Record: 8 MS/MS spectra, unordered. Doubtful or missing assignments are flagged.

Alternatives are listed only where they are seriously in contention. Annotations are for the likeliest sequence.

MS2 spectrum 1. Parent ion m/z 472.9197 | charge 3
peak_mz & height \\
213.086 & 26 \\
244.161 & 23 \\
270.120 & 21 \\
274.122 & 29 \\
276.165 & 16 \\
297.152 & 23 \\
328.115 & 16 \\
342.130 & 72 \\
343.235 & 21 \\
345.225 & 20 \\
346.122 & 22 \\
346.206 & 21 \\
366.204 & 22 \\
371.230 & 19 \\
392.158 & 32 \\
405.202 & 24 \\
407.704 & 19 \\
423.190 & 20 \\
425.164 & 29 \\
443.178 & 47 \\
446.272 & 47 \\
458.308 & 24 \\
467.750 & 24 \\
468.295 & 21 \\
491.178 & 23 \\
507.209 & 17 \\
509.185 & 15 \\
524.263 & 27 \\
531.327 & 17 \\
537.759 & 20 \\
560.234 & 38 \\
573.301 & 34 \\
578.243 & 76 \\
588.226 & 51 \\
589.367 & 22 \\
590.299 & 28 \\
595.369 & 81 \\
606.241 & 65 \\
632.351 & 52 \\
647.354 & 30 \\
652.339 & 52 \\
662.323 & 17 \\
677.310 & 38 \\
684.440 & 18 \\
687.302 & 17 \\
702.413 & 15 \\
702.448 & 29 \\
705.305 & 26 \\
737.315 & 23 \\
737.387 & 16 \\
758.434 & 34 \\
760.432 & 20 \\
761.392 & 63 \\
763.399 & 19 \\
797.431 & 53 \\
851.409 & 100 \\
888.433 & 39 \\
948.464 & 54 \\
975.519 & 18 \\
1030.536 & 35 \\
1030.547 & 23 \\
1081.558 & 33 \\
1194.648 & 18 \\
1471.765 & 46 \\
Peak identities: y(3) (345.225) | y(4) (458.308) | y(5) (595.369) | y(6) (758.434) | y(9) (1030.547) | y(11)^2 (652.339) | b(2) (274.122)
Hits: {"IC[+57.0215]LGNTYHLGLR": "90%"}
Formula: C62H101N19O17S

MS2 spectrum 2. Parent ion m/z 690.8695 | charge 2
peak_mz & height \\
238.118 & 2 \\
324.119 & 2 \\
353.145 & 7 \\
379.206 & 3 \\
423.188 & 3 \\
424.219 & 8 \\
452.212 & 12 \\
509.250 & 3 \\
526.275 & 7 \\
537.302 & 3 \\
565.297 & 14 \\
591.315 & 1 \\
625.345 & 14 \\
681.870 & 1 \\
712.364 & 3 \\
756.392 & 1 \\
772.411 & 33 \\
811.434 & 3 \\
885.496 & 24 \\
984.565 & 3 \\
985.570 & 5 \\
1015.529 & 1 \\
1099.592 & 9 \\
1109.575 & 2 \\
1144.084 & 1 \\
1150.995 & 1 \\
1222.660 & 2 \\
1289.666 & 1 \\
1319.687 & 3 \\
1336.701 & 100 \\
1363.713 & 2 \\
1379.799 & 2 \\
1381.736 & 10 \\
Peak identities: y(3) (379.206) | y(4) (526.275) | y(5) (625.345) | y(6) (772.411) | y(7) (885.496) | y(8) (984.565) | y(9) (1099.592) | b(7) (756.392) | y(4)-NH3 (509.250) | b(6)-H2O (591.315)
Hits: {"TT[-18.0106]PDVIFVFGFR": "45%", "T[-18.0106]TPDVIFVFGFR": "45%"}
The doubt is over which residue is modified.

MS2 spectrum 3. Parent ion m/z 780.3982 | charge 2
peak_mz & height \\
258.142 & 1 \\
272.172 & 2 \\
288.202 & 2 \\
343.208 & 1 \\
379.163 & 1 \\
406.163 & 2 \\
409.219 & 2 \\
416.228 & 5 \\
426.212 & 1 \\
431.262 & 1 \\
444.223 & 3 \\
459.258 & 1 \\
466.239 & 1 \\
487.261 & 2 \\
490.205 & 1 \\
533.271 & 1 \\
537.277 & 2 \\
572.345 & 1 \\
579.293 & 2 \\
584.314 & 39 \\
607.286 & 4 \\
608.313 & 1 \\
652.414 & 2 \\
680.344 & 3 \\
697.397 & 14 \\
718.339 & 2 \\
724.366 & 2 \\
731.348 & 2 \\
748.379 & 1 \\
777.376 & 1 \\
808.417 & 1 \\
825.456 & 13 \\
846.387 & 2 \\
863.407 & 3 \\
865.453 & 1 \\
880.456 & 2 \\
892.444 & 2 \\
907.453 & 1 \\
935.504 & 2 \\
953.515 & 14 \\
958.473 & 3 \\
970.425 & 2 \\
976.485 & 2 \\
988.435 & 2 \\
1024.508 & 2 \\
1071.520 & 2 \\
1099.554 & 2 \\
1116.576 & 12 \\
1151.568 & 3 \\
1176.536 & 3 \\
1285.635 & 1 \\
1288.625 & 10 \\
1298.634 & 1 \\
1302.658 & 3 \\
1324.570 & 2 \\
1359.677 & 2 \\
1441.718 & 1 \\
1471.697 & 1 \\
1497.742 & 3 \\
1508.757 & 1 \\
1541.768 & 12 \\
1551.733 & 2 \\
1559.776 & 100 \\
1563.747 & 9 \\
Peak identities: y(2) (288.202) | y(11) (1151.568) | y(12) (1288.625) | b(4) (409.219) | b(5) (466.239) | b(6) (537.277) | b(7) (608.313) | b(10) (865.453) | y(6)-NH3 (777.376) | b(9)-H2O (748.379) | precursor (1559.776)
Hits: {"GTIHGAAGTVYEDLR": "85%"}
Formula: C67H106N20O23
Peptide ends: one end was not made by the enzyme

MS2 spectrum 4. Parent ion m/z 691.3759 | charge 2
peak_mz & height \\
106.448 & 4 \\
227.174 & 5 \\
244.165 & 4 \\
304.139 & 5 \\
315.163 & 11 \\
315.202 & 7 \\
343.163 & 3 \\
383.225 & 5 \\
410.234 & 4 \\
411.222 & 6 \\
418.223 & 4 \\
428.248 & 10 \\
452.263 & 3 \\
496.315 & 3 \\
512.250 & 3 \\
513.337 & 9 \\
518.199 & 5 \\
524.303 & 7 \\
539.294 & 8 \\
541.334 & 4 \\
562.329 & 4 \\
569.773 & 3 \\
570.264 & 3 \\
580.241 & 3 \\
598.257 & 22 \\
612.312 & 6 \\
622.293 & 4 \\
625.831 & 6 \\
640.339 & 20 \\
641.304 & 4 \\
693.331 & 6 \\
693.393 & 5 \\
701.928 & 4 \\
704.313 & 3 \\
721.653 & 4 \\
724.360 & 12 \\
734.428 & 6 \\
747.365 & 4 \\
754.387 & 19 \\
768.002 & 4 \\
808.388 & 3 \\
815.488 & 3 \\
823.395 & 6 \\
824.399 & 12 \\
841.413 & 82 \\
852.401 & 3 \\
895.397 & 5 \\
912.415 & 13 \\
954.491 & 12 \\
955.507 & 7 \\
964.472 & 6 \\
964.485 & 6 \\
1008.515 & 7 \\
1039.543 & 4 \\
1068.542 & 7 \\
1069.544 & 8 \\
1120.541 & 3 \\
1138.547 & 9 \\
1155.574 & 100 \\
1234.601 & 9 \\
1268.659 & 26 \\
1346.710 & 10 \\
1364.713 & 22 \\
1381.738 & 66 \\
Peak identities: y(2) (244.165) | y(3) (315.202) | y(4) (452.263) | y(5) (539.294) | y(6) (640.339) | y(7) (754.387) | y(8) (841.413) | y(9) (954.491) | y(10) (1068.542) | y(11) (1155.574) | y(12) (1268.659) | b(2) (227.174) | b(4) (428.248) | b(5) (541.334) | y(8)-H2O (823.395) | y(8)-NH3 (824.399) | y(11)-NH3 (1138.547) | y(11)-NH3^2 (569.773) | y(12)-H2O^2 (625.831) | b(4)-H2O (410.234) | b(4)-NH3 (411.222) | b(5)-NH3 (524.303) | a(5) (513.337) | precursor (1381.738) | y(10) M+1 (1069.544)
Hits: {"LLSNLSNTSHAPK": "99%"}
Formula: C59H100N18O20
Peptide ends: one end was not made by the enzyme

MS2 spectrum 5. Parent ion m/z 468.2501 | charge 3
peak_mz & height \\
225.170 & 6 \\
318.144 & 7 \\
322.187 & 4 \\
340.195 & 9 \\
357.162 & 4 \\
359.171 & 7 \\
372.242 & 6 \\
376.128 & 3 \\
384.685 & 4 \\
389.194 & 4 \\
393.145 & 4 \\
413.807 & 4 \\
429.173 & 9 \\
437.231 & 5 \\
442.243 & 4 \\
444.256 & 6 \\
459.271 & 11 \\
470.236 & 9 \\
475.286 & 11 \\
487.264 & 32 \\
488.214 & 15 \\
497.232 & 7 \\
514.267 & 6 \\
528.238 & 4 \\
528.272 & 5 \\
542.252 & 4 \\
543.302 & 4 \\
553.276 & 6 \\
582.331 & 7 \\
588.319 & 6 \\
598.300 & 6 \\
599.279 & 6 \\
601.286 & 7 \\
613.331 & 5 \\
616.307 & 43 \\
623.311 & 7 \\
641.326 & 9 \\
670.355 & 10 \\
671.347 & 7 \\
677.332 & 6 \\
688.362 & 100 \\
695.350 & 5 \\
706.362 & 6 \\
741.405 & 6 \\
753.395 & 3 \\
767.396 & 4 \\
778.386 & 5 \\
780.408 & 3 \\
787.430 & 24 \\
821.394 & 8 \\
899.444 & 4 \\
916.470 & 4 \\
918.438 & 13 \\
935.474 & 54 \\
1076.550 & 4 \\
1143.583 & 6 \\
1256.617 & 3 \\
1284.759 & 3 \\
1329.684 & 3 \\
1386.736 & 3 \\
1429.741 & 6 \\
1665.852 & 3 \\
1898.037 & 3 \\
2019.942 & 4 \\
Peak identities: y(4) (475.286) | y(7) (688.362) | y(8) (787.430) | y(9) (916.470) | b(3) (340.195) | b(4) (487.264) | b(5) (616.307) | b(12) (1256.617) | y(6)-H2O (613.331) | y(7)-H2O (670.355) | y(9)-NH3 (899.444) | b(3)-H2O (322.187) | b(4)-NH3 (470.236) | b(5)-H2O (598.300) | b(5)-NH3 (599.279) | a(4) (459.271) | int(PNF) (359.171) | int(PNFE) (488.214)
Hits: {"KPNFEVGS[-18.0106]SSQLK": "45%", "KPNFEVGSS[-18.0106]SQLK": "45%"}
The doubt is over which residue is modified.

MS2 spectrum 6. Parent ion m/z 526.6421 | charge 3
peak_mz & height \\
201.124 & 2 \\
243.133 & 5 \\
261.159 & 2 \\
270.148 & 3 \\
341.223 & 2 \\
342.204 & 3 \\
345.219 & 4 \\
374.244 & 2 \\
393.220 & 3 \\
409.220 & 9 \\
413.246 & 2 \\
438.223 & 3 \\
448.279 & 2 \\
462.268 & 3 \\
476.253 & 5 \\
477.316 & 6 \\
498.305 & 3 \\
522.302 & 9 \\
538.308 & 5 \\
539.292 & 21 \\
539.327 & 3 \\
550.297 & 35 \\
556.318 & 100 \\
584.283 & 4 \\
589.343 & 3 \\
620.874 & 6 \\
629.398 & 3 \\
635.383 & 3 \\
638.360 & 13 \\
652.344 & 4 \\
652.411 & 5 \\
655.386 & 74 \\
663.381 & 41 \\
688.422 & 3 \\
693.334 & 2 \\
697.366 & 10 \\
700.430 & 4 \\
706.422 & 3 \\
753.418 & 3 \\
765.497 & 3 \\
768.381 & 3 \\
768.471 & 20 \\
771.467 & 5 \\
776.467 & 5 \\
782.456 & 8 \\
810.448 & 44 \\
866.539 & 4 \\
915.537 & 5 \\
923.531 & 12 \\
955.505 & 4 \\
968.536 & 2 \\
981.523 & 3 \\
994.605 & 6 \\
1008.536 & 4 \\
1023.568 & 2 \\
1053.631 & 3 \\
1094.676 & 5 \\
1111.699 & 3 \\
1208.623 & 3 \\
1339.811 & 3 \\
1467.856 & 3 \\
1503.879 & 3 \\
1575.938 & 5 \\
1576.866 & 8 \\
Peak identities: y(3) (345.219) | y(5) (556.318) | y(6) (655.386) | y(7) (768.471) | y(8) (915.537) | b(5) (550.297) | b(6) (663.381) | b(7) (810.448) | b(8) (923.531) | b(8)^2 (462.268) | y(5)-H2O (538.308) | y(5)-NH3 (539.292) | y(5)-NH3^2 (270.148) | y(6)-NH3 (638.360) | a(5) (522.302) | a(6) (635.383) | a(7) (782.456) | int(LF) (261.159) | int(LLF) (374.244) | int(HLLL) (477.316)
Hits: {"GEHLLLFLVQT[-18.0106]VAR": "40%"}

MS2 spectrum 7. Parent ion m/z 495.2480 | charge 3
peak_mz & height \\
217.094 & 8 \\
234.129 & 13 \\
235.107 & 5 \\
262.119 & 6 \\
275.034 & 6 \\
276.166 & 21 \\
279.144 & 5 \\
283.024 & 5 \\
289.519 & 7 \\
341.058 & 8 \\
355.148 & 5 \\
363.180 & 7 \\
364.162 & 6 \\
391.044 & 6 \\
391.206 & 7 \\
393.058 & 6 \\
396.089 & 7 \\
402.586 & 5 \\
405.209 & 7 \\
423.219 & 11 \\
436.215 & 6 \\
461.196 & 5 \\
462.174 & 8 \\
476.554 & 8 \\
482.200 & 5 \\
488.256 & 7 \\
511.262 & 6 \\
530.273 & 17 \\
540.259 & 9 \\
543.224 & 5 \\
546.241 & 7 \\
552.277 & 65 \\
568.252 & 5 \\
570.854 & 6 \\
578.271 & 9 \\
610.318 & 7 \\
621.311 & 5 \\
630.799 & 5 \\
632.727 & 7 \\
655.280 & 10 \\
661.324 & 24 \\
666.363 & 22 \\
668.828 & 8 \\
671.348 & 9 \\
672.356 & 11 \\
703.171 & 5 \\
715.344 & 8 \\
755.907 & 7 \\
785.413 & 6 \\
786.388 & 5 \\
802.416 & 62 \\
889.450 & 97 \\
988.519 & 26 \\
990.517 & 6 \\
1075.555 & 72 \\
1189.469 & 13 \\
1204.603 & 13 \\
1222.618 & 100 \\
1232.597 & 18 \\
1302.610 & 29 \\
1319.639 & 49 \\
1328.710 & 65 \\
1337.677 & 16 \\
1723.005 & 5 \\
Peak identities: y(2) (276.166) | y(3) (405.209) | y(4) (552.277) | y(6) (802.416) | y(7) (889.450) | y(8) (988.519) | y(9) (1075.555) | y(10) (1222.618) | y(11)^2 (668.828) | b(2) (262.119) | b(9)^2 (540.259) | y(10)-H2O (1204.603) | y(11)-NH3 (1319.639) | int(FS-H2O) (217.094) | int(FS) (235.107)
Hits: {"FNFSVSHIFETR": "99%"}
Formula: C69H98N18O19
Peptide ends: one end was not made by the enzyme

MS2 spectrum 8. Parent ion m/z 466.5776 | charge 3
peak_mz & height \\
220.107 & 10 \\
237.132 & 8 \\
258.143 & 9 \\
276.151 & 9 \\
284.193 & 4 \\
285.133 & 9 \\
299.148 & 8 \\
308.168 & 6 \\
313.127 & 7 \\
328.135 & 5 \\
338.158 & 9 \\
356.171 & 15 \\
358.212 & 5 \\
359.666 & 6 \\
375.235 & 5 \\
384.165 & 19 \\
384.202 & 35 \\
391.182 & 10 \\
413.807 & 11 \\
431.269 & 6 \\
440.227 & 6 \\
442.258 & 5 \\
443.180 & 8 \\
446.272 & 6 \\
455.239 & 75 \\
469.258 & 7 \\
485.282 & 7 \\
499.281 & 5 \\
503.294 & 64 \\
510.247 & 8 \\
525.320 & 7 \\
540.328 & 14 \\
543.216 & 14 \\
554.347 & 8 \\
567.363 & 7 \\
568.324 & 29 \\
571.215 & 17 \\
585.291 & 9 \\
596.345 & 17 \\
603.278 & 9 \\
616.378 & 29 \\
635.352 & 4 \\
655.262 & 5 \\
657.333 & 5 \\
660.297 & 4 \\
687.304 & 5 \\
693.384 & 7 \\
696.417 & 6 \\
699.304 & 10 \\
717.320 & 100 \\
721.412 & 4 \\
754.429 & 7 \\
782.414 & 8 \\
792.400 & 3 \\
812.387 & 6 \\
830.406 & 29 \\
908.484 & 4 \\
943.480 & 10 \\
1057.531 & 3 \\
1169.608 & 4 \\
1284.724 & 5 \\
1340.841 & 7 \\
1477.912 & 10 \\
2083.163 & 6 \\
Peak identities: y(2) (276.151) | y(3) (391.182) | y(5) (660.297) | y(6) (717.320) | y(7) (830.406) | y(8) (943.480) | b(2) (237.132) | b(3) (384.202) | b(4) (455.239) | b(5) (568.324) | y(2)-H2O (258.143) | y(6)-H2O (699.304) | y(7)-H2O (812.387) | a(5) (540.328) | int(HF) (285.133) | int(HFA) (356.171) | int(LGT[-18.0106]W) (440.227) | int(HFAL) (469.258)
Hits: {"VHFALLGT[-18.0106]WDEK": "85%"}
Formula: C67H96N16O17

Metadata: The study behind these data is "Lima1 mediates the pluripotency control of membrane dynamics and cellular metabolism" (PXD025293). The biological material was derived from Mus musculus. Digestion enzyme: trypsin. The instrument was timsTOF Pro. Fragment m/z values are singly charged equivalents where a charge could be assigned, and as recorded otherwise.